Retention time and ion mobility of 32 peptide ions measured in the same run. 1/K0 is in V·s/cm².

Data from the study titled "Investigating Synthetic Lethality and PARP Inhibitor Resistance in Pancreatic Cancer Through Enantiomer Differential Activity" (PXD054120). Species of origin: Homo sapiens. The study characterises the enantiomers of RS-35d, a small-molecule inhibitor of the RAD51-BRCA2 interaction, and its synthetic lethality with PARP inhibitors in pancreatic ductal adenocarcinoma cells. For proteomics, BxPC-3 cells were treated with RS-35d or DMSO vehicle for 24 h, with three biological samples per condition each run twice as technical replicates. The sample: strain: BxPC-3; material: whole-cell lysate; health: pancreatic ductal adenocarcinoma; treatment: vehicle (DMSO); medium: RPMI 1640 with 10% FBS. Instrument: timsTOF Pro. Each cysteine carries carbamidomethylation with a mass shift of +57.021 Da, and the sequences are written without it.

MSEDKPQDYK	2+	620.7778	12.3	0.946
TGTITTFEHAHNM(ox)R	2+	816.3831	15.5	1.083
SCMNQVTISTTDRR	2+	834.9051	19.9	1.083
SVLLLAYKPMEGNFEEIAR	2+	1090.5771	45.2	1.269
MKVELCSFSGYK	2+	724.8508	30.7	1.003
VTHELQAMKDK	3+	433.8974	7.5	0.748
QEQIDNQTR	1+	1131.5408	7.3	1.405
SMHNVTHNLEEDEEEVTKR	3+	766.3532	24.3	1.001
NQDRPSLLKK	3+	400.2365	10.5	0.706
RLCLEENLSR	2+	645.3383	23.8	0.952
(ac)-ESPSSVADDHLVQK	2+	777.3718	18.3	1.029
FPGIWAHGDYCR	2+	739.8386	31.2	1.017
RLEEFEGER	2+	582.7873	17.6	0.903
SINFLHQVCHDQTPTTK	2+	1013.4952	25.4	1.201
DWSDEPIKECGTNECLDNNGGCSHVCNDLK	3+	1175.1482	30.0	1.059
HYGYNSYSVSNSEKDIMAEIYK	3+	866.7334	37.4	0.982
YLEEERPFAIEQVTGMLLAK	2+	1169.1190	51.1	1.284
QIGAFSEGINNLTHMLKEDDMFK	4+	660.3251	51.2	0.928
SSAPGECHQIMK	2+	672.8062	13.9	0.943
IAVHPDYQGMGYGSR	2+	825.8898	25.4	1.069
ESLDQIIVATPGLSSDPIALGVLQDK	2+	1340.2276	57.8	1.370
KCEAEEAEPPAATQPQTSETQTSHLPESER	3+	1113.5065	22.2	1.018
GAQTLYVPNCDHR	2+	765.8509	21.0	1.042
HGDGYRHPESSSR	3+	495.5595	6.8	0.808
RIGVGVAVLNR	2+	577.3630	26.6	0.909
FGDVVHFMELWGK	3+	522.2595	50.1	0.841
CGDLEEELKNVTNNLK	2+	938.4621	41.2	1.196
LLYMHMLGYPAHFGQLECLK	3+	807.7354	44.2	0.984
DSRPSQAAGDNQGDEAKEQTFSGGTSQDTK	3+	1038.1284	17.3	1.014
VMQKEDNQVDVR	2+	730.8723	14.6	0.984
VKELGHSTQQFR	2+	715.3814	13.9	1.005
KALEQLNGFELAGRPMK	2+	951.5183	31.2	1.172